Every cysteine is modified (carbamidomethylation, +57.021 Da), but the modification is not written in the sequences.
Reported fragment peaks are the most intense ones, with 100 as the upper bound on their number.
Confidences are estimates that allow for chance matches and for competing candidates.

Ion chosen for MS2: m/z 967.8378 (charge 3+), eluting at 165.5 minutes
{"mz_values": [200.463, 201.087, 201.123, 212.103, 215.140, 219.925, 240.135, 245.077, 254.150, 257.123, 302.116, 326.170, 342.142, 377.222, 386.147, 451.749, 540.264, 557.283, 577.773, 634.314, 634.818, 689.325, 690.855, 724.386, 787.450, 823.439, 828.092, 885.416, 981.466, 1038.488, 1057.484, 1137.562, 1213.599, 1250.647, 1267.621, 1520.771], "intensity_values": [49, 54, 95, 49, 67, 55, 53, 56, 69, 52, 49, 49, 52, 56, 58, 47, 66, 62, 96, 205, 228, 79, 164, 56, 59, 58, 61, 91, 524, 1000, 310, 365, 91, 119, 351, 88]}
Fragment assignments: 1038.488 y9; 981.466 y8; 1137.562 y10; 1267.621 b12; 1057.484 b10; 1250.647 y11; 201.123 int(SL); 1520.771 b15-H2O; 689.325 b6; 254.150 int(VGP); 540.264 y4; 386.147 int(GPCA); 724.386 y6; 201.087 b2
Suggested sequence: EALLM[+15.9949]DPVDGPILASLLVGPCALEYTK [90%]
Formula: C130H213N29O41S2
Backbone bonds with an ion: 10 of 26

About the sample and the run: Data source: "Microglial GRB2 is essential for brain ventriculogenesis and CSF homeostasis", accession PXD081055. The specimen is from Mus musculus. Sample details: material: whole brain; genotype: wild type (Grb2 fl/fl control). enzyme=trypsin. The instrument in this experiment was Q Exactive Plus; ions were fragmented by HCD.